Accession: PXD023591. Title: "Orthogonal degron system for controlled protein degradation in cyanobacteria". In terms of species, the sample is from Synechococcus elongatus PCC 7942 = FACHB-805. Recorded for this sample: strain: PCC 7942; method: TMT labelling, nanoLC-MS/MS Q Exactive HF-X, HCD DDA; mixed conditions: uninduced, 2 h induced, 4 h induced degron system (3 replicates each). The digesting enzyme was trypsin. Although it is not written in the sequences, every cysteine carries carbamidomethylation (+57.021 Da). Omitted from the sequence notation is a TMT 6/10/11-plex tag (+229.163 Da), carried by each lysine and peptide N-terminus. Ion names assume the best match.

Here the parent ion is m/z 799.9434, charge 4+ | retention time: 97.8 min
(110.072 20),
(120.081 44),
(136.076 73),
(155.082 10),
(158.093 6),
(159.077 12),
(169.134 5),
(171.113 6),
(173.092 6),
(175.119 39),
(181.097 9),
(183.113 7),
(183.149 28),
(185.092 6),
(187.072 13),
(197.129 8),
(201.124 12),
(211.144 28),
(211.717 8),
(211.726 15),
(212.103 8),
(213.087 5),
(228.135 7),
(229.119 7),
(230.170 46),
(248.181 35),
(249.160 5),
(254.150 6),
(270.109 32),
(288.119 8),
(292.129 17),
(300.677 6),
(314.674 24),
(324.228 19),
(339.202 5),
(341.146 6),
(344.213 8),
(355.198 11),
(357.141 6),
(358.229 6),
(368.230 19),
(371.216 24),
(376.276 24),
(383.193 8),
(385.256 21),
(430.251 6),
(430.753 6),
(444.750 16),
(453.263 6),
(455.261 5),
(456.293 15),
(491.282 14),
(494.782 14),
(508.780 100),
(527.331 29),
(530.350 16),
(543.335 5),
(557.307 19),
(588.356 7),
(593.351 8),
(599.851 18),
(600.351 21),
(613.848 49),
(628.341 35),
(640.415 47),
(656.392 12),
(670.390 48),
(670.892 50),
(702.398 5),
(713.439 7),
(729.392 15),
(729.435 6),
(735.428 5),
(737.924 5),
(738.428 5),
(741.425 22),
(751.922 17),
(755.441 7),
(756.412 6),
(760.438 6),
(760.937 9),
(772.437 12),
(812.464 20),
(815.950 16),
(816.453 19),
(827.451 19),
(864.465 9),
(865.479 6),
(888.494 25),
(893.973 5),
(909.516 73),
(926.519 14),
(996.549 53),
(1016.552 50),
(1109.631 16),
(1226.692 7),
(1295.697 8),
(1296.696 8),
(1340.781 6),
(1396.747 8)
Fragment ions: H immonium (110.072), F immonium (120.081), Y immonium (136.076), internal PG (155.082), y_1-NH3 (158.093), internal TG (159.077), internal VA (171.113), internal AT (173.092), y_1 (175.119), internal IS-H2O (183.113), internal PL-CO (183.149), internal SP (185.092), internal GE (187.072), internal IS (201.124), internal PL (211.144), internal QV (228.135), internal DI (229.119), whole tag (230.170), internal PGD (270.109), internal TGE (288.119), internal YQ (292.129), b_3++ (314.674), internal PLL (324.228), internal QPL (339.202), b_1 (344.213), internal ISPG (355.198), internal SPGD (357.141), y_3-NH3 (368.230), b_4++ (371.216), internal PGDI (383.193), y_3 (385.256), b_5++ (444.750), y_9++ (455.261), y_4 (456.293), b_2 (491.282), b_6++ (508.780), y_5 (527.331), b_7++ (557.307), a_3 (600.351), b_8++ (613.848), b_3 (628.341), y_6 (640.415), b_9++ (670.390), b_9++ isotope (670.892), b_4 (741.425), b_10++ (751.922), y_7 (755.441), y_8 (812.464), b_11++ (815.950), b_11++ isotope (816.453), b_12++ (865.479), b_5 (888.494), y_9 (909.516), y_10 (996.549), b_6 (1016.552), y_11 (1109.631), b_8 (1226.692), y_13 (1295.697), y_13 isotope (1296.696), y_14 (1396.747)
Peptide call: NFHLFQPLLYQVATGEISPGDIAAPLR
Certainty: 99%
Chemical formula: C146[13C]4H231N36[15N]O40 | Intensity explained: 78% | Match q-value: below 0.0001 | Species: Synechococcus elongatus | Neutral mass: 3195.744 Da | Residues the ladder does not order: G15-E16, P25-L26